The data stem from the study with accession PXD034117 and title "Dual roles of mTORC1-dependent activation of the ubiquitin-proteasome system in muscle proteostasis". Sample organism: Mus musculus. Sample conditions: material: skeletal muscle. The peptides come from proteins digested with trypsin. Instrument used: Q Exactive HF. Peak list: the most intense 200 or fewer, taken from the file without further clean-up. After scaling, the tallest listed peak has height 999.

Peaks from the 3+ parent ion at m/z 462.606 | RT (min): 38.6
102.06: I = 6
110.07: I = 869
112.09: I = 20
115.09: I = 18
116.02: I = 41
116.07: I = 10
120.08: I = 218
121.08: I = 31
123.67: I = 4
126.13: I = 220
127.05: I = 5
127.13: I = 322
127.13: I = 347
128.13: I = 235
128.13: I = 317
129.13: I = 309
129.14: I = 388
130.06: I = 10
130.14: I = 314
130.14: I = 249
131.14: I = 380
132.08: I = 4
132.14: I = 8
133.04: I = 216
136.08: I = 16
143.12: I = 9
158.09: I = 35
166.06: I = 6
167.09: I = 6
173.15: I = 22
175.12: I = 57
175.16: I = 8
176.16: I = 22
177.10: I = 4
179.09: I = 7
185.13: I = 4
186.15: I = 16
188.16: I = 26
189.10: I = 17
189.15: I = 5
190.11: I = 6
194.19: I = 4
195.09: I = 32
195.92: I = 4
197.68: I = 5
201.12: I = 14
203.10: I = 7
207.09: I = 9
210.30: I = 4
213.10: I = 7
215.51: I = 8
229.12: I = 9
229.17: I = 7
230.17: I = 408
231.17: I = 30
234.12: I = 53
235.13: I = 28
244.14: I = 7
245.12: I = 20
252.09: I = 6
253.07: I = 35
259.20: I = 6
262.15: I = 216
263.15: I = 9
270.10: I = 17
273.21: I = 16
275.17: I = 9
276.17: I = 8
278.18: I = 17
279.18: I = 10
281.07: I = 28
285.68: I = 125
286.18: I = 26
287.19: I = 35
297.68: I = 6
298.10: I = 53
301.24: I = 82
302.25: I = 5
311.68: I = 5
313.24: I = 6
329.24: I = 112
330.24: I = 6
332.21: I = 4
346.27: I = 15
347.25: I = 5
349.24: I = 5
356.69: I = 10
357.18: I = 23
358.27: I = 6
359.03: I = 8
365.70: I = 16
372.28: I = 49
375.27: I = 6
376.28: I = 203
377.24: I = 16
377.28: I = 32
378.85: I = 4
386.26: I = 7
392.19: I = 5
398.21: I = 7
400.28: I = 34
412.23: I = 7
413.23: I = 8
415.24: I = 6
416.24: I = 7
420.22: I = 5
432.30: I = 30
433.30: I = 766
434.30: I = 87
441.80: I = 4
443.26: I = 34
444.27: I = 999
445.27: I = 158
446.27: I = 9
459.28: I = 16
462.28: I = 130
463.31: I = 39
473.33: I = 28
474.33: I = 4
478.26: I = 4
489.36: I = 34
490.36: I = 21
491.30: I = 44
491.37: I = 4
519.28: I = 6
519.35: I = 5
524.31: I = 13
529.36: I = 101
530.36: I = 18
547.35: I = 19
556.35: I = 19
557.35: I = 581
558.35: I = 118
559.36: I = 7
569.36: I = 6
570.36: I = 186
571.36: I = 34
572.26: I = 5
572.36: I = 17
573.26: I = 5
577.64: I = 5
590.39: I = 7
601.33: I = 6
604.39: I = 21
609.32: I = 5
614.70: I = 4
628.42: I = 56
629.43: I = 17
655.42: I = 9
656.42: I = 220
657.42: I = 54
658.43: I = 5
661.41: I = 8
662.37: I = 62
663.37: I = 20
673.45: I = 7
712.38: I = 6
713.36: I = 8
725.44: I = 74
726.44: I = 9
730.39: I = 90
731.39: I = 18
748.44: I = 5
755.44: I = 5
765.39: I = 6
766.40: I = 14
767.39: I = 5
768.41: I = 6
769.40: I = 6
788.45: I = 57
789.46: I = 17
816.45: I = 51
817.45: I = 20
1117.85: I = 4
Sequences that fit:
* (+229.16)-VDLVC(+57.02)HGK(+229.16) - 99%
PTMs: a TMT 6/10/11-plex tag on the N-terminus, carbamidomethylation on C5 and a TMT 6/10/11-plex tag on K8
Intensity explained: 81%
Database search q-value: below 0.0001
Residues whose order the peaks leave open: none
What each peak is:
- Imm-H, 110.07
- reporter, 126.13
- reporter, 127.13
- reporter, 127.13
- reporter, 128.13
- reporter, 128.13
- reporter, 129.13
- reporter, 129.14
- reporter, 130.14
- reporter, 130.14
- reporter, 131.14
- reporter 13C, 132.14
- Imm-C(cam), 133.04
- HG-CO internal, 167.09
- HG internal, 195.09
- DL-CO internal, 201.12
- DL internal, 229.12
- cleaved tag, 230.17
- cleaved tag 13C, 231.17
- C(+57.02)H-CO internal, 270.10
- y3²⁺, 285.68
- y3²⁺ 13C, 286.18
- C(+57.02)H internal, 298.10
- a1, 301.24
- a1 13C, 302.25
- b1, 329.24
- b1 13C, 330.24
- y4-NH3²⁺, 357.18
- y1-H2O, 358.27
- y4²⁺, 365.70
- y1, 376.28
- y1 13C, 377.28
- y2, 433.30
- y2 13C, 434.30
- b2, 444.27
- b2 13C, 445.27
- b2 13C2, 446.27
- a3, 529.36
- a3 13C, 530.36
- b3, 557.35
- b3 13C, 558.35
- b3 13C2, 559.36
- y3, 570.36
- y3 13C, 571.36
- y3 13C2, 572.36
- a4, 628.42
- a4 13C, 629.43
- b4, 656.42
- b4 13C, 657.42
- b4 13C2, 658.43
- y4-H2O, 712.38
- y4-NH3, 713.36
- y4, 730.39
- y4 13C, 731.39
- a5, 788.45
- a5 13C, 789.46
- b5, 816.45
- b5 13C, 817.45